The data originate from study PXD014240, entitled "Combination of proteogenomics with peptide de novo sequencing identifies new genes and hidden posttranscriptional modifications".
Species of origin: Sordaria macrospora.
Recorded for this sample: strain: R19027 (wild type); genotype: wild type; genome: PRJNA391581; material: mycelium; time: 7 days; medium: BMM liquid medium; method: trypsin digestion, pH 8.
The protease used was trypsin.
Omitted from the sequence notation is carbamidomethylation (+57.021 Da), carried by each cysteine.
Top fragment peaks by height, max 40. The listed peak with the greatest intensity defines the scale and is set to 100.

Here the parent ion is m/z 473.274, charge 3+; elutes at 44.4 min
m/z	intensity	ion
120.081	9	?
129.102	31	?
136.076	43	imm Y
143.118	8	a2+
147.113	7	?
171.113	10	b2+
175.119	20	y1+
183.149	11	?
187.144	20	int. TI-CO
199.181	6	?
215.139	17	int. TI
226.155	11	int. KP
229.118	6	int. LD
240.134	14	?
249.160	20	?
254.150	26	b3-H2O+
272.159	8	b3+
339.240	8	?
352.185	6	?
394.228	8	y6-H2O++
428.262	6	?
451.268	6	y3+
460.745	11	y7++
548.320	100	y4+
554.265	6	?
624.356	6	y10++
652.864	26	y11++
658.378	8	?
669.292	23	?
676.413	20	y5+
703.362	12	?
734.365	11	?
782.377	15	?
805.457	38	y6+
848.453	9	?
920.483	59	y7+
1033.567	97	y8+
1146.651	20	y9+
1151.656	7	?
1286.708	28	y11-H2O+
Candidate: LGTILDEKPYIR
Estimated confidence: almost certain
Theoretical neutral mass: 1416.7977 Da
Share of listed intensity explained: 74%
Backbone bonds with an ion: 10 of 11
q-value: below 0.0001
Protein: Spermatogenesis-associated protein 20-like TRX domain-containing protein (SMACR_06007, A0A8S8ZDQ0)
Species: Sordaria macrospora
Order taken from the database: Y10-I11